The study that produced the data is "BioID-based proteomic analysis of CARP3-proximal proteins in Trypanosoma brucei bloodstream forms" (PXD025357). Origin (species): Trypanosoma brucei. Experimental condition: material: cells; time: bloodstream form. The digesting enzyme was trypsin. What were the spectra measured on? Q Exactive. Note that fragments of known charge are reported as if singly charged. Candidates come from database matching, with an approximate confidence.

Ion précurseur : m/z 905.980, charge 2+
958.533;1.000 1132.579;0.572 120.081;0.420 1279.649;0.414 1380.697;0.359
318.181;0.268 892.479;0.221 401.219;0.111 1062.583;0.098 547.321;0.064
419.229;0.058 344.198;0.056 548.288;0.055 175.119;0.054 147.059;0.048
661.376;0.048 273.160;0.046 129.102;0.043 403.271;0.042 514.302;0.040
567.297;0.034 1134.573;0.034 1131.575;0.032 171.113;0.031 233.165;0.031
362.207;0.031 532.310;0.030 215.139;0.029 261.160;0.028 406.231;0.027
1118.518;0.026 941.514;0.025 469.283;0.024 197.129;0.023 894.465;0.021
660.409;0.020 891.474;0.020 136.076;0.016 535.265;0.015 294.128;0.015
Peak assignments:
| m/z | ion |
|---|---|
| 120.08 | immonium F |
| 171.11 | b2 |
| 175.12 | y1 |
| 197.13 | internal LT-18 |
| 215.14 | internal LT |
| 233.17 | internal FL-28 |
| 261.16 | internal FL |
| 318.18 | b3 |
| 344.20 | internal FLT-18 |
| 362.21 | internal FLT |
| 419.23 | internal GFLT |
| 514.30 | b5-18 |
| 532.31 | b5 |
| 547.32 | y5 |
| 660.41 | y6 |
| 661.38 | b6-18 |
| 941.51 | y9-17 |
| 958.53 | y9 |
| 1132.58 | y10 |
| 1279.65 | y11 |
| 1380.70 | y12 |
Proposed sequence: LGFLTFC(+71.04)PSNLGTTIR 90%
Chemical formula: C82H131N21O23S; Calculated mass: 1809.9447 Da; Bond coverage: 9 of 15; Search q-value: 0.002; Stretches of unproven order: L1-G2, P8-N10, G12-I15